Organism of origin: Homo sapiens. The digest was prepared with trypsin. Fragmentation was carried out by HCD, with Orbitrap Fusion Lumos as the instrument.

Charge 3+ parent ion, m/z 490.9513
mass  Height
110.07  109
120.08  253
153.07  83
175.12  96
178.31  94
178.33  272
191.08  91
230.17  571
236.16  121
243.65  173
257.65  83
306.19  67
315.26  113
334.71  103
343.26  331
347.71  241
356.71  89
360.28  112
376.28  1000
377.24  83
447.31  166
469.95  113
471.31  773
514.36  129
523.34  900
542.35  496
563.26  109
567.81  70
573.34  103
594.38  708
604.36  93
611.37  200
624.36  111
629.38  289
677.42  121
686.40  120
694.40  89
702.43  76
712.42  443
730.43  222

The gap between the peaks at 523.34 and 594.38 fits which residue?
Between the peaks lies a gap of 71.04, matching alanine (A), for which the residue mass is 71.04.

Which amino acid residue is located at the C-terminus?
Residue: lysine (K).

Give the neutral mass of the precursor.
Multiplying (m/z − 1.00728) by 3 gives a neutral mass of 1469.832 Da.

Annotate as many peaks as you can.
y1+ +K[TMT6plex]	376.28
y2+ +F	523.34
y3+ +A	594.38
b1+ +[TMT6plex]-I	343.26
b2+ +Q	471.31
b3+ +A	542.35
b4+ +S	629.38
b5+ +T	730.43
y4-CH4SO+	677.42
b4-H2O+	611.37
b5-H2O+	712.42
a1+	315.26
a3+	514.36
a5+	702.43
immonium F	120.08
cleaved tag	230.17

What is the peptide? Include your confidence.
[TMT6plex]-IQASTM[Oxidation]AFK[TMT6plex] (confidence 99%)

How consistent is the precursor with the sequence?
Theoretical m/z 490.9512; mass error +0.2 ppm.

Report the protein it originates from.
Transgelin-2 (TAGLN2, P37802), residues 80 to 88.